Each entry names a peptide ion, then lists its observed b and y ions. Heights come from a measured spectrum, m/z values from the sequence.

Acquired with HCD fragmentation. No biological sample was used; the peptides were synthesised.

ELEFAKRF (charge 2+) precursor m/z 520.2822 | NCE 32
166.086 190 y1
243.134 280 b2
261.163 40 y4^2
322.187 140 y2
334.698 170 y5^2
372.177 80 b3
399.219 210 y6^2
437.743 340 b7^2
450.282 250 y3
455.761 200 y7^2
521.319 669 y4
668.388 909 y5
797.430 999 y6
874.478 50 b7
910.515 50 y7

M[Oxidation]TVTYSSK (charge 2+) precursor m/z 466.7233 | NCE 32
147.113 200 y1
234.145 250 y2
249.090 240 b2
321.177 509 y3
348.159 70 b3
449.206 70 b4
484.240 410 y4
585.288 999 y5
684.356 579 y6
785.404 180 y7

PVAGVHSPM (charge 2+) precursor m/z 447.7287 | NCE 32
150.058 60 y1
197.128 420 b2
247.111 999 y2
268.166 80 b3
281.161 100 b6^2
324.677 60 b7^2
325.187 150 b4
334.143 130 y3
471.202 140 y4
561.314 130 b6
627.292 40 y6
648.346 100 b7
698.329 210 y7
797.397 100 y8

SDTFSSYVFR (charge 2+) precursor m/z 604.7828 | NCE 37
175.119 210 y1
203.066 310 b2
304.114 160 b3
322.187 120 y2
421.256 100 y3
584.319 170 y4
671.351 370 y5
758.383 999 y6
905.452 390 y7
1006.499 150 y8
1121.526 10 y9

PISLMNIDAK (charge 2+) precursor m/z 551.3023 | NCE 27
147.113 80 y1
211.144 290 b2
218.150 150 y2
298.176 100 b3
333.177 40 y3
411.260 40 b4
542.301 120 b5
560.304 50 y5
691.344 150 y6
804.428 120 y7
884.455 90 b8
891.460 999 y8
1004.544 160 y9

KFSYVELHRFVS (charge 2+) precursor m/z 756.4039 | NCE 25
276.171 100 b2
363.203 40 b3
508.288 160 y4
526.266 70 b4
580.814 100 b9^2
618.822 160 y10^2
625.334 140 b5
645.347 200 y5
654.348 230 b10^2
692.356 300 y11^2
703.883 999 b11^2
754.377 80 b6
758.431 170 y6
867.461 60 b7
887.473 300 y7
986.542 170 y8
1004.520 90 b8
1149.605 150 y9
1236.637 330 y10
1383.706 110 y11

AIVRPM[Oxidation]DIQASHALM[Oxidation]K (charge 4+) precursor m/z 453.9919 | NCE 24
147.113 10 y1
185.128 90 b2
308.168 10 y5^2
387.202 10 y7^2
407.232 10 y3
451.232 10 y8^2
458.557 10 y12^3
478.269 20 y4
507.774 30 y9^2
510.590 50 y13^3
543.613 999 y14^3
581.308 70 y15^3
668.346 10 b12^2
687.331 20 y12^2
702.360 30 y6
773.397 30 y7
901.456 20 y8

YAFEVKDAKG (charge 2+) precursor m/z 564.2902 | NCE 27
204.134 120 y2
235.108 769 b2
275.171 390 y3
382.176 190 b3
447.240 999 y8^2
482.759 280 y9^2
511.219 160 b4
518.293 170 y5
526.774 180 b9^2
617.362 410 y6
746.404 559 y7
853.409 579 b7
893.473 779 y8
924.446 170 b8
964.510 320 y9

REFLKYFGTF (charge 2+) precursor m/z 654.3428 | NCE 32
166.086 360 y1
267.134 420 y2
286.151 70 b2
324.155 90 y3
337.703 20 b5^2
419.235 210 b6^2
433.219 100 b3
471.224 80 y4
492.769 230 b7^2
521.279 80 b8^2
546.303 559 b4
571.803 220 b9^2
634.287 60 y5
674.398 999 b5
762.382 80 y6
837.462 579 b6
984.530 310 b7
1041.552 320 b8
1142.599 30 b9

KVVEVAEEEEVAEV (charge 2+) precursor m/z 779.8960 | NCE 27
118.086 40 y1
228.171 20 b2
247.129 230 y2
318.166 230 y3
327.239 110 b3
417.234 40 y4
442.740 20 b8^2
456.282 80 b4
507.261 100 b9^2
546.277 10 y5
555.350 300 b5
571.782 589 b10^2
621.317 340 b11^2
626.387 150 b6
656.835 150 b12^2
675.320 10 y6
721.357 30 b13^2
755.430 170 b7
884.472 180 b8
1004.442 10 y9
1013.515 260 b9
1142.558 999 b10
1241.626 549 b11
1312.663 430 b12
1441.706 50 b13